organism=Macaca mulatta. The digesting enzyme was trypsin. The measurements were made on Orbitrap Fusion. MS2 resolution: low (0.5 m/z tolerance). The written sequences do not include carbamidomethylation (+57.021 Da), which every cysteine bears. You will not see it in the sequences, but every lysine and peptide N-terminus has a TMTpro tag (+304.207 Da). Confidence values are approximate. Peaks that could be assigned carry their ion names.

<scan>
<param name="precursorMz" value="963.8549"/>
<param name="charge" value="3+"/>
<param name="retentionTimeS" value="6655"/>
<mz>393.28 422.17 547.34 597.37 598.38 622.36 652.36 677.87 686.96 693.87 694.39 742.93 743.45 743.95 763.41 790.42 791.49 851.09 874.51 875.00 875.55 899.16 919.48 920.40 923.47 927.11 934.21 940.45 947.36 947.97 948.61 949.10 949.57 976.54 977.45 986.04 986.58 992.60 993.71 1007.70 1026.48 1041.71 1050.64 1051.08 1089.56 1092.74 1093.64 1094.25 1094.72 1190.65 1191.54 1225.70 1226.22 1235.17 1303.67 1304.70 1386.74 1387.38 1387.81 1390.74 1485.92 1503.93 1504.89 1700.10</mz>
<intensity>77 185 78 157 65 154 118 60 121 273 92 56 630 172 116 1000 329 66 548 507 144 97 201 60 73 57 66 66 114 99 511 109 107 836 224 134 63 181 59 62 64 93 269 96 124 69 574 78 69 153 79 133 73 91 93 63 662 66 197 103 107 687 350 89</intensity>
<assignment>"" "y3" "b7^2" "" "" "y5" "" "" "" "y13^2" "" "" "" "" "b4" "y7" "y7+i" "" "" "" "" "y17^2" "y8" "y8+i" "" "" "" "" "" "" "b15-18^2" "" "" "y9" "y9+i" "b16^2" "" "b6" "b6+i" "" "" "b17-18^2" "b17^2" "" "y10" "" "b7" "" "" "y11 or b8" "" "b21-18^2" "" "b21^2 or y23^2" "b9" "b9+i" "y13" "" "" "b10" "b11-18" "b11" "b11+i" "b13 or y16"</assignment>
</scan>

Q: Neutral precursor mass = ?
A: The m/z less the proton mass (1.00728), all multiplied by 3, is 2888.543 Da.

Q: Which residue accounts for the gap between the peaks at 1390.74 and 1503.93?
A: The residue matching the gap of 113.19 is leucine or isoleucine (L/I), residue mass 113.08.

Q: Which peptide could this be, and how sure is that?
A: DIVMTQTPLSLPVTLGEPASISCR (very strong, 99%)

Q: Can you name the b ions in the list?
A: b4, b6, b7, b9, b10, b11, b16 and b17.

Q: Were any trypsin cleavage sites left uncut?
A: Missed cleavages: none.